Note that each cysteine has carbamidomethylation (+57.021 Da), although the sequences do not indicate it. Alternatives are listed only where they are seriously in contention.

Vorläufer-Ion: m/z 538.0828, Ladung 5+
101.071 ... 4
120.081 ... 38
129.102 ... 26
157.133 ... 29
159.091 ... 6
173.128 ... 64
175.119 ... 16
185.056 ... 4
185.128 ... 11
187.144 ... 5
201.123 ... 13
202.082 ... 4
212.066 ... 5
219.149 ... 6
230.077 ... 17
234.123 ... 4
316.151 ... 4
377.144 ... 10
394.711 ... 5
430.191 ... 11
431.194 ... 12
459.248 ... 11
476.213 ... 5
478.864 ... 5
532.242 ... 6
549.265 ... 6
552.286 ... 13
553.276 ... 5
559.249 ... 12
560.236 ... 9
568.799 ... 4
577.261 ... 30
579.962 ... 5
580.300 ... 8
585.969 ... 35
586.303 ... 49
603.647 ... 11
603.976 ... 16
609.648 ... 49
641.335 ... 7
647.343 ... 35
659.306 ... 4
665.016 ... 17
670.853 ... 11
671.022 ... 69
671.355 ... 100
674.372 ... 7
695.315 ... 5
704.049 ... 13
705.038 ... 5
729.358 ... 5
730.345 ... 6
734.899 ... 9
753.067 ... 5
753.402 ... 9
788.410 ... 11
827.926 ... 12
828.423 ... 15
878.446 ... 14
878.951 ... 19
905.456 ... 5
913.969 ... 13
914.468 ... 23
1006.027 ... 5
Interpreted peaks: {"y1": 175.12, "y3": 459.25, "y5": 674.37, "y6": 788.41, "y6(2+)": 394.71, "y9(2+)": 568.80, "y11(2+)": 670.85, "y12(2+)": 734.90, "y14(2+)": 827.93, "y14(3+)": 552.29, "y15(2+)": 878.45, "y15(3+)": 585.97, "y16(2+)": 913.97, "y16(3+)": 609.65, "y17(3+)": 647.34, "y18(2+)": 1006.03, "y18(3+)": 671.02, "y19(3+)": 704.05, "y20(3+)": 753.07, "b2": 201.12, "b3": 316.15, "b4": 430.19, "b5": 577.26, "y16-NH3(2+)": 905.46, "b5-H2O": 559.25, "b5-NH3": 560.24, "b6-NH3": 659.31, "b7-H2O": 729.36, "b7-NH3": 730.35, "b9-NH3": 914.47, "a2": 173.13, "a5": 549.27, "internal-AL-CO": 157.13, "internal-AL": 185.13, "internal-NS": 202.08, "internal-DN": 230.08, "internal-DNF": 377.14, "internal-VDNF": 476.21, "Imm-F": 120.08, "y15(3+) 13C": 586.30, "y18(3+) 13C": 671.36, "y20(3+) 13C": 753.40, "y14(2+) 13C": 828.42, "y15(2+) 13C": 878.95}
Interpretation: TVDNFVALATGEKGFGYKNSKFHR (confidence 0.99)
Modifications: none; Molecular formula: C122H184N34O35; Calculated mass: 2685.3663 Da; Bond coverage: 16 of 23; Species: Homo sapiens; Observed mass: 2685.378 Da; Order not shown by the fragments: T1-V2, G11-E12, G14-F15, G16-K18, S20-K21, F22-H23

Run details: Material from Homo sapiens was analysed. Recorded for this sample: clinical group: acute myeloid leukemia; method: Q Exactive LC-MS/MS. The digest was prepared with trypsin. The experiment used HCD for fragmentation.